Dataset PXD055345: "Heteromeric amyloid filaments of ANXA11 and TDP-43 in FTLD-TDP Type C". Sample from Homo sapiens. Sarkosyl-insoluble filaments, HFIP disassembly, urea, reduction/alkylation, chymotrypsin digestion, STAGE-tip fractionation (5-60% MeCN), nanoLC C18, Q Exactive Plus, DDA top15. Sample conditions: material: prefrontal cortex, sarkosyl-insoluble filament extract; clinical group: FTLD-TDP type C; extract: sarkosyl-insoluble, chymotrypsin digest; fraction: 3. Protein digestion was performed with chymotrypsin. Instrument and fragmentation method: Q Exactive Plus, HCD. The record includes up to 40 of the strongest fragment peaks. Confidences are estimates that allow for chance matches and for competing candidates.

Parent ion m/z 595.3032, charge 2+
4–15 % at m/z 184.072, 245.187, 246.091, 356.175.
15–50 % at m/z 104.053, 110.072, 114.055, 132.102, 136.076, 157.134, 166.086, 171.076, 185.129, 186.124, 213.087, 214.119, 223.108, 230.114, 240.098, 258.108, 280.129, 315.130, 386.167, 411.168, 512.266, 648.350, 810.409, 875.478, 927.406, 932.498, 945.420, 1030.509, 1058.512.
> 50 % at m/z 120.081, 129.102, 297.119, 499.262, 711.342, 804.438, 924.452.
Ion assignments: y1 132.102, y2 245.187, y5 648.350, y7 804.438, y8 875.478, y9 932.498, b1 114.055, b2 171.076, b3 258.108, b4 315.130, b5 386.167, b10 945.420, b11 1058.512, b3-18 240.098, b4-18 297.119, b10-18 927.406, a3 230.114, a11 1030.509
Call: [Acetyl]-AGSGAGVRC[Carbamidomethyl]SLL
Probability: 99%
Mods: acetylation on the N-terminus and carbamidomethylation on C9 | Elemental formula: C48H84N16O17S | Theoretical neutral mass: 1188.5921 Da | Explained intensity: 40% | Backbone bonds with an ion: 8 of 11 | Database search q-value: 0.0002 | Taxon: Homo sapiens | Observed mass: 1188.592 Da | Stretches of unproven order: G6-V7, R8-S10
Apparently also in the isolation window: RDLNPDVNVF/2 at m/z 594.80, with y1 166.086, b4 499.262, b6 711.342, b7 810.409, b8 924.452